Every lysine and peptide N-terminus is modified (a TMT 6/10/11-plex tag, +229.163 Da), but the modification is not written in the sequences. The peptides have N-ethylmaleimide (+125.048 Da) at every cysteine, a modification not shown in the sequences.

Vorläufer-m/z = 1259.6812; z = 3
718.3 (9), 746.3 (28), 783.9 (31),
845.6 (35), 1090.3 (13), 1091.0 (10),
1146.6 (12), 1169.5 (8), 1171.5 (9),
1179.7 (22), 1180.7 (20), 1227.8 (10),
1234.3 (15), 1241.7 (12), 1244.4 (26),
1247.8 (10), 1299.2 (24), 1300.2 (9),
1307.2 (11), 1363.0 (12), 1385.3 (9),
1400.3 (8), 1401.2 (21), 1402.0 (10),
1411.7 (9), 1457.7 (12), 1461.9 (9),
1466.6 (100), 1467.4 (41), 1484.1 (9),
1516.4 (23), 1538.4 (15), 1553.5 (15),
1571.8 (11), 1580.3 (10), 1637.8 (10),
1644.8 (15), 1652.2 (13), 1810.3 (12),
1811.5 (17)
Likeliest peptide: MQEQVPGFTPGLAILQVGDRDDSN[+0.9840]LYINVK
Confidence: doubtful, 25%
Next best: MQEQVPGFTPGLAILQVGDRDDSNLYINVK isolated at M+1 - doubtful, 10%; other - leaning, 65%
Observed mass: 3776.022 Da
Assigned peaks under the best match: a4 718.3, b4 746.3, y11^2+ 783.9, b5 845.6, b8 1146.6, y19-18^2+ 1179.7, y8 1180.7, b21^2+ 1241.7, b22^2+ 1299.2, y22-18^2+ 1307.2, b24^2+ 1400.3, y25^2+ 1466.6, y26^2+ 1516.4, b26^2+ 1538.4, y27^2+ 1580.3, y28^2+ 1644.8, b28^2+ 1652.2

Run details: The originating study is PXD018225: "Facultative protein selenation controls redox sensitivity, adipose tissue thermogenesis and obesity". Source organism: Mus musculus. Digestion protease: trypsin. Precursors were fragmented using CID; instrument: LTQ Orbitrap Velos. MS2 resolution: low (0.5 m/z tolerance).